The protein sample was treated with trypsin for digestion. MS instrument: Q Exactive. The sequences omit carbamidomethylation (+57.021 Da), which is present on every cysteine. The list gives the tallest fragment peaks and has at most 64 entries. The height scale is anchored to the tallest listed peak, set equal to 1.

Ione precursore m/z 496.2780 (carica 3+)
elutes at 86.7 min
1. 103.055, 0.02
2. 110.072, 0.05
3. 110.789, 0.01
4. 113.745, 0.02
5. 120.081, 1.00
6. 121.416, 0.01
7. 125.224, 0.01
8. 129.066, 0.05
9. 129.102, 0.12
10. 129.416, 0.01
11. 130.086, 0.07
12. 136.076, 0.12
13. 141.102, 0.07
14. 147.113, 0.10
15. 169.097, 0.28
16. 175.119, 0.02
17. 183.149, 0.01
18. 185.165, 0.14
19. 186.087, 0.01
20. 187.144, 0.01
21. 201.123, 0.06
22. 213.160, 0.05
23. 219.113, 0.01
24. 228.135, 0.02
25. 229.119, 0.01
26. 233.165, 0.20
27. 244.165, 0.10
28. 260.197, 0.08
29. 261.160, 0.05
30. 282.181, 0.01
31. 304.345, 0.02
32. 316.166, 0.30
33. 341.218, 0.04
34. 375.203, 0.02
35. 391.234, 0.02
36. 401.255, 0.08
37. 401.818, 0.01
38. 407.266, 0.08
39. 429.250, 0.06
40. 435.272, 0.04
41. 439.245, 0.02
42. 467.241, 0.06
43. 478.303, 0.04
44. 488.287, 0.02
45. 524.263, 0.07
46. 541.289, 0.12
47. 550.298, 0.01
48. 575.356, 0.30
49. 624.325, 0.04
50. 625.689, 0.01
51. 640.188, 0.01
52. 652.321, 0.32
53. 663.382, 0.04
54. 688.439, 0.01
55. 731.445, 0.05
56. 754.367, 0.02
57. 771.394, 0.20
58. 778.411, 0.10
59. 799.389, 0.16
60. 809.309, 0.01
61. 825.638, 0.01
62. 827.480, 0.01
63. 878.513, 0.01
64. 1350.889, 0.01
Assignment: RFYGQFLPAFLK
Confidence: 99%
Mods: none | Chemical formula: C75H107N17O15 | Intensity explained: 74% | Cleavages seen: 9 of 11 | Stretches of unproven order: R1-Y3
Annotation: 120.081 (F immonium), 129.102 (y1-H2O), 130.086 (y1-NH3), 136.076 (Y immonium), 141.102 (int. PA-CO), 147.113 (y1), 169.097 (int. PA), 186.087 (int. GQ), 219.113 (int. AF), 233.165 (int. FL-CO), 260.197 (y2), 261.160 (int. FL), 282.181 (int. LPA), 316.166 (int. PAF), 407.266 (y3), 429.250 (int. FLPA), 439.245 (a3), 467.241 (b3), 478.303 (y4), 524.263 (b4), 575.356 (y5), 624.325 (a5), 652.321 (b5), 688.439 (y6), 771.394 (a6), 799.389 (b6)